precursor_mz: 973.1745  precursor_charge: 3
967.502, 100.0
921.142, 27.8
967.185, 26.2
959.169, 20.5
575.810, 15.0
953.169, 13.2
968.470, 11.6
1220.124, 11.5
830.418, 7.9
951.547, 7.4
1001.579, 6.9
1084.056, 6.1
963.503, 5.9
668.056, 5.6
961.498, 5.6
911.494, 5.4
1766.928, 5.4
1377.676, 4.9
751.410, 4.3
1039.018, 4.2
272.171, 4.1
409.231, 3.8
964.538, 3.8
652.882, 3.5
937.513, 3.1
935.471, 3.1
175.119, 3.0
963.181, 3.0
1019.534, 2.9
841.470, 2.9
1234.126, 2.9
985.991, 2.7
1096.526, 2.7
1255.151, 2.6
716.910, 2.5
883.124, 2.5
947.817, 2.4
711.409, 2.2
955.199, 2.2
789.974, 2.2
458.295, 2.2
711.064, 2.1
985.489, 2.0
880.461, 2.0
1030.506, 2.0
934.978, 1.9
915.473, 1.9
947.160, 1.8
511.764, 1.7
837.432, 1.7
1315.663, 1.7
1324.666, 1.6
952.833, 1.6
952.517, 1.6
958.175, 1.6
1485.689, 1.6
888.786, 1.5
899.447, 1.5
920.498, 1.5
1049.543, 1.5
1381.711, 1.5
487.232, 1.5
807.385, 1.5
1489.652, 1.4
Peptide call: [Carbamidomethyl]-GPFQVVRPPLRQPYESEEWRHPR (prob. 30%)
Observed mass: 2916.502 Da
Annotated peaks: y1 175.119, y2 272.171, y3 409.231, y5 751.410, y6 880.461, y8 1096.526, y11 1485.689, y12²⁺ 807.385, y16²⁺ 1039.018, b4 487.232, b7 841.470, b11²⁺ 652.882, b12²⁺ 716.910, b15²⁺ 911.494, b17²⁺ 1019.534, b18²⁺ 1084.056, b20²⁺ 1255.151, y16-NH3²⁺ 1030.506, b8-H2O 920.498, p-H2O³⁺ 967.185, p-NH3³⁺ 967.502

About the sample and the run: Sample organism: Arabidopsis thaliana. Sample details: strain: Columbia-0; material: germinating seeds; genotype: wild type; extract: total protein, chloroform/methanol precipitation, tryptic digest. Proteins were digested with trypsin. Mass spectrometer: Q Exactive HF. Fragmentation method: HCD.